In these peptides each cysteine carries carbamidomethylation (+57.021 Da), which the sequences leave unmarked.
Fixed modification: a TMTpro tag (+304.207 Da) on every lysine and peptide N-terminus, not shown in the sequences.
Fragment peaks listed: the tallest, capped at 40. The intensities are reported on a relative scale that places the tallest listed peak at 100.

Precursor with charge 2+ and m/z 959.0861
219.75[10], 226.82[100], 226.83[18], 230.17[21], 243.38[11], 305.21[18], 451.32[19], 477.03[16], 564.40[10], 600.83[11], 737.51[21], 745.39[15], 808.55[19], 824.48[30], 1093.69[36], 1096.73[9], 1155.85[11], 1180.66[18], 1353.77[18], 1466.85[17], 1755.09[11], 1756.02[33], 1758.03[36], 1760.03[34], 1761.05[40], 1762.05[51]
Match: KAGIDMELK
P(correct): 99%
Calculated monoisotopic mass: 1916.1587 Da | Precursor error: -0.5 ppm | Protein: ABC-type Dipeptide transport protein, periplasmic (dppA, Q6MQU9) | Protein positions: 405-413 | Protein's organism: Bdellovibrio bacteriovorus | Precursor neutral mass: 1916.158 Da | Order not fixed by the main ion series: G3-D5, M6-E7
Assigned peaks: 305.21 tag ion | 451.32 y1+ | 737.51 b1+ | 808.55 b2+ | 824.48 y4+ | 1093.69 b5+ | 1180.66 y8+ | 1353.77 b7+ | 1466.85 b8+

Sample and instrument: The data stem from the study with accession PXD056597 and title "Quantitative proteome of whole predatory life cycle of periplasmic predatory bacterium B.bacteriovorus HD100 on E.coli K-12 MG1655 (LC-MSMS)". Organism: Bdellovibrio bacteriovorus HD100. Recorded for this sample: strain: HD100 and K-12 MG1655; material: cell pellet; genotype: wild type; medium: Ca/HEPES buffer. Peptides were generated by digestion with trypsin. These spectra were measured on Orbitrap Fusion Lumos.